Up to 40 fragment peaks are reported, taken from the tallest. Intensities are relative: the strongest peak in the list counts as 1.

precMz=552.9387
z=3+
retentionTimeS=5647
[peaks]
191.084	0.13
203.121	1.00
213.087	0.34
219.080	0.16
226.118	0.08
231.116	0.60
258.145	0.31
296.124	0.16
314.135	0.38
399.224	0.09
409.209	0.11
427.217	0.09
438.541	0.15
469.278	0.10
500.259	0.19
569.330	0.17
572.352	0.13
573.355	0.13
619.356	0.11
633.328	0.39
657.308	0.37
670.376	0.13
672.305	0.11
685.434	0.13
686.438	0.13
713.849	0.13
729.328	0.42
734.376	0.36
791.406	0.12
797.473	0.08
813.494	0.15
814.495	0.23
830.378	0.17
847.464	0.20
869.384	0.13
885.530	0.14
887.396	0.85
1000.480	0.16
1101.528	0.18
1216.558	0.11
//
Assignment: MVLPDTLGTGGDSHTR 0.99
Modified residues: none
Precursor mass error: +0.3 ppm
Matched intensity: 61%
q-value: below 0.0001
Species: Chlorobaculum tepidum
Precursor neutral mass: 1655.794 Da
Interpreted peaks: a2 at 203.121, int PD at 213.087, b2 at 231.116, int PDT-H2O at 296.124, int PDT at 314.135, int LPDT at 427.217, y13+++ at 438.541, y4 at 500.259, y13++ at 657.308, y6 at 672.305, y14++ at 713.849, y7 at 729.328, y8 at 830.378, y9-H2O at 869.384, y9 at 887.396, y10 at 1000.480, y11 at 1101.528, y12 at 1216.558
Probably mixed in: SGLLTPEM[Oxidation]IK, 2+, precursor 552.80. Ions: b3 at 258.145, b6 at 569.330, y5 at 633.328, y6 at 734.376, y7 at 847.464

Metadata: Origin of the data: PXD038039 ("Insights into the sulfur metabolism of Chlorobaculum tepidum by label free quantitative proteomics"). This one is from Chlorobaculum tepidum TLS. Conditions of this sample: material: whole cell lysate; time: 40 hours post incubation. Proteins were subjected to digestion with trypsin. Ion dissociation was performed by HCD.